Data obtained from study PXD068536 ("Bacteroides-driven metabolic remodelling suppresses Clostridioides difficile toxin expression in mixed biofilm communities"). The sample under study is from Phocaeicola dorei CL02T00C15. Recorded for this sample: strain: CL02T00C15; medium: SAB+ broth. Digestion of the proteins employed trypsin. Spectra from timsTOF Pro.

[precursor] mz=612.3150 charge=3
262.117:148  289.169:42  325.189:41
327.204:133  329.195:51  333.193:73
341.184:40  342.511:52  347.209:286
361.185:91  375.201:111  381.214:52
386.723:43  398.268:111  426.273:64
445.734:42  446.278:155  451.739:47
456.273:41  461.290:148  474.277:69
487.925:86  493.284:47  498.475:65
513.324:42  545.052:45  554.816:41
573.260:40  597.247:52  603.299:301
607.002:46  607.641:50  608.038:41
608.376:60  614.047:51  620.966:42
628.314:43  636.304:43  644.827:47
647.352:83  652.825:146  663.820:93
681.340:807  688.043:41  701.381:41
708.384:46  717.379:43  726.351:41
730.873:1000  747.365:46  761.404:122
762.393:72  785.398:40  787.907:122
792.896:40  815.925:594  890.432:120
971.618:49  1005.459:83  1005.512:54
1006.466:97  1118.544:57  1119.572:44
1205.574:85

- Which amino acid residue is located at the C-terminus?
  Lysine, i.e. K.

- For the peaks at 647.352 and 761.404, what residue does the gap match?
  The gap equals 114.052 and corresponds to asparagine (N), which has a residue mass of 114.043.

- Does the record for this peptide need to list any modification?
  No, none to report.

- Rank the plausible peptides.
  GFGIVGVSLDENADKWK
Confidence: confident, 99%
Next best: n/a

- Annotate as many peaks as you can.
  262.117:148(b3)  289.169:42(?)  325.189:41(?)
327.204:133(internal GIVG)  329.195:51(?)  333.193:73(y2)
341.184:40(?)  342.511:52(?)  347.209:286(a4)
361.185:91(?)  375.201:111(b4)  381.214:52(?)
386.723:43(?)  398.268:111(?)  426.273:64(?)
445.734:42(?)  446.278:155(a5)  451.739:47(?)
456.273:41(?)  461.290:148(y3)  474.277:69(b5)
487.925:86(?)  493.284:47(?)  498.475:65(?)
513.324:42(?)  545.052:45(?)  554.816:41(?)
573.260:40(?)  597.247:52(?)  603.299:301(y10^2)
607.002:46(?)  607.641:50(?)  608.038:41(?)
608.376:60(?)  614.047:51(?)  620.966:42(?)
628.314:43(?)  636.304:43(?)  644.827:47(?)
647.352:83(y5)  652.825:146(y11^2)  663.820:93(?)
681.340:807(y12^2)  688.043:41(?)  701.381:41(?)
708.384:46(?)  717.379:43(b8)  726.351:41(?)
730.873:1000(y13^2)  747.365:46(?)  761.404:122(y6)
762.393:72(?)  785.398:40(?)  787.907:122(?)
792.896:40(?)  815.925:594(y15^2)  890.432:120(y7)
971.618:49(?)  1005.459:83(y8)  1005.512:54(?)
1006.466:97(y8 iso1)  1118.544:57(y9)  1119.572:44(?)
1205.574:85(y10)

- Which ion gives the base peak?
  The signal at m/z 730.873 is annotated y13^2: the last 13 residues (VGVSLDENADKWK), charge 2+.

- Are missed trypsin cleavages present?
  Missed after K15; count 1.

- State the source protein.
  AhpC/TSA family protein (CE91St7_38540, A0A0K2HN47), residues 284 to 300 (other genes whose proteins hold it: 1).

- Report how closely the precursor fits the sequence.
  By calculation the m/z is 612.3160, which means an error of -1.6 ppm.